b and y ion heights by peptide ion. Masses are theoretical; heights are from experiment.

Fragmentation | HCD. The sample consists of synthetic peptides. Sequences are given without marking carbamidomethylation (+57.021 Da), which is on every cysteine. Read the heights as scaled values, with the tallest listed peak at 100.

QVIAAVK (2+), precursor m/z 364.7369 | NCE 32
147.113 100 y1
228.134 18 b2
246.181 27 y2
251.173 31 y5++
317.218 26 y3
341.218 4 b3
388.255 83 y4
483.293 3 b5
501.340 66 y5
582.361 3 b6
600.408 6 y6

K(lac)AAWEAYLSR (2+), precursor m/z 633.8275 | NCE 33
175.119 39 y1
262.151 7 y2
272.160 29 b2
343.198 62 b3
375.235 8 y3
538.298 13 y4
609.336 36 y5
738.378 43 y6
924.457 56 y7
995.495 100 y8
1066.532 42 y9

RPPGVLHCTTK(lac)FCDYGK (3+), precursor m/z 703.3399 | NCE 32
147.113 59 y1
204.134 61 y2
254.161 12 b2
367.198 67 y3
379.227 55 b7++
408.235 19 b4
482.225 12 y4
507.304 16 b5
560.290 8 b10++
596.271 8 y9++
620.388 100 b6
642.255 1 y5
757.447 60 b7
801.358 1 y12++

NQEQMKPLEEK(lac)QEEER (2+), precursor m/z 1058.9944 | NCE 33
175.119 13 y1
243.109 31 b2
304.162 12 y2
372.151 19 b3
433.204 6 y3
500.210 18 b4
562.247 4 y4
631.250 6 b5
679.825 2 y10++
743.873 5 y11++
890.421 7 y6
1019.464 10 y7
1148.507 7 y8
1261.591 3 y9
1358.643 100 y10
1486.738 11 y11
1617.779 7 y12
1745.837 4 y13

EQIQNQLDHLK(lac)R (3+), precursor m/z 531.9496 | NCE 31
175.119 87 y1
258.108 58 b2
313.193 43 y4++
370.706 21 y5++
375.235 39 y2
427.248 29 y6++
488.319 34 y3
491.277 34 y7++
548.299 100 y8++
612.328 46 y9++
625.378 60 y4
668.870 89 y10++
740.405 63 y5
741.353 6 b6
853.489 41 y6
969.464 7 b8
981.548 9 y7
1095.591 31 y8

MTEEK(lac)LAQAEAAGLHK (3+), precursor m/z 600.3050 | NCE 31
147.113 52 y1
233.095 45 b2
284.172 58 y2
298.679 9 y6++
346.152 24 b5++
362.138 25 b3
363.201 12 y7++
398.719 13 y8++
402.694 25 b6++
438.213 23 b7++
454.277 84 y4
462.749 10 y9++
491.181 7 b4
498.267 27 y10++
525.314 40 y5
537.760 12 b9++
596.352 53 y6
654.867 3 y12++
691.297 28 b5
725.394 48 y7
783.910 8 y14++
796.431 100 y8
804.381 22 b6
834.434 15 y15++
875.418 26 b7
924.490 67 y9
995.527 18 y10
1003.477 3 b8
1108.611 13 y11

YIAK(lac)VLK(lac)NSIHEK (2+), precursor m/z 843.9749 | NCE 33
147.113 34 y1
276.155 19 y2
277.155 47 b2
348.192 15 b3
413.214 58 y3
526.298 13 y4
548.308 18 b4
613.330 21 y5
647.376 11 b5
727.373 29 y6
927.489 65 y7
1040.573 100 y8
1139.642 92 y9
1339.758 21 y10
1410.795 64 y11
1411.794 34 b11

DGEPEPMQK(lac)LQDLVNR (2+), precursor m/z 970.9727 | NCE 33
173.056 11 b2
175.119 24 y1
289.162 23 y2
302.098 12 b3
388.230 16 y3
399.151 6 b4
501.314 38 y4
528.194 5 b5
593.333 7 y9++
616.341 23 y5
707.380 72 y11++
744.400 41 y6
820.427 16 y13++
857.484 53 y7
1057.600 43 y8
1185.659 36 y9
1316.699 14 y10
1413.752 100 y11
1542.794 6 y12
1639.847 13 y13

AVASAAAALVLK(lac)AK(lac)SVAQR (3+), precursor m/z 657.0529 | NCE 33
171.113 42 b2
175.119 17 y1
242.150 13 b3
303.178 16 y2
329.182 5 b4
374.215 34 y3
380.719 5 y6++
400.219 5 b5
416.238 2 y7++
471.256 8 b6
473.283 20 y4
516.296 10 y8++
542.293 12 b7
560.315 67 y5
572.838 5 y9++
613.330 16 b8
622.372 1 y10++
678.914 1 y11++
726.414 16 b9
760.431 55 y6
825.483 11 b10
831.468 100 y7
938.567 3 b11
1031.584 63 y8
1138.683 1 b12
1144.668 58 y9
1209.720 1 b13
1243.737 26 y10
1356.821 10 y11
1427.858 6 y12
1498.895 2 y13

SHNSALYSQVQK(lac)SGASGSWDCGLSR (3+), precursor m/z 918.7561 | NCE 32
175.119 46 y1
225.098 60 b2
262.151 42 y2
339.141 42 b3
375.235 16 y3
387.182 12 b7++
426.173 33 b4
432.257 39 y4
490.716 3 y8++
494.728 6 b9++
497.210 66 b5
562.743 4 y10++
608.291 9 b11++
610.294 100 b6
626.772 2 y12++
773.358 86 b7
859.411 3 b16++
860.390 23 b8
893.393 12 y7
980.425 1 y8
988.448 53 b9
1037.447 36 y9
1087.517 42 b10
1162.006 1 b21++
1215.575 52 b11
1252.537 30 y12
1415.691 7 b12
1502.723 3 b13

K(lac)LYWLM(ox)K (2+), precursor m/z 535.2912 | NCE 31
147.113 84 y1
294.148 60 y2
314.207 42 b2
378.691 1 y5++
407.232 54 y3
477.271 28 b3
593.312 25 y4
663.350 9 b4
756.375 100 y5
776.434 7 b5
869.459 25 y6

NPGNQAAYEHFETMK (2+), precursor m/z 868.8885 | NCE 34
147.113 58 y1
212.103 84 b2
269.124 70 b3
278.153 44 y2
379.201 58 y3
383.167 50 b4
508.244 48 y4
511.226 16 b5
582.263 15 b6
653.300 15 b7
655.312 65 y5
734.830 13 y12++
792.371 100 y6
811.867 29 y14++
921.413 52 y7
1084.477 80 y8
1155.514 98 y9
1226.551 79 y10
1468.653 30 y12
1525.674 18 y13

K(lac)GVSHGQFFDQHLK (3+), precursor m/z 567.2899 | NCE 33
147.113 64 y1
258.145 31 b2
260.197 34 y2
291.156 29 b5++
357.213 30 b3
383.696 70 b7++
394.208 11 y6++
397.256 37 y3
444.245 11 b4
457.230 14 b8++
525.314 37 y4
581.304 24 b5
588.278 23 b10++
628.812 35 y10++
638.326 18 b6
640.341 63 y5
652.307 47 b11++
672.328 11 y11++
721.862 10 y12++
750.373 100 y13++
766.384 64 b7
787.410 62 y6
913.453 27 b8
934.478 77 y7
1060.521 14 b9
1119.558 50 y9
1303.607 31 b11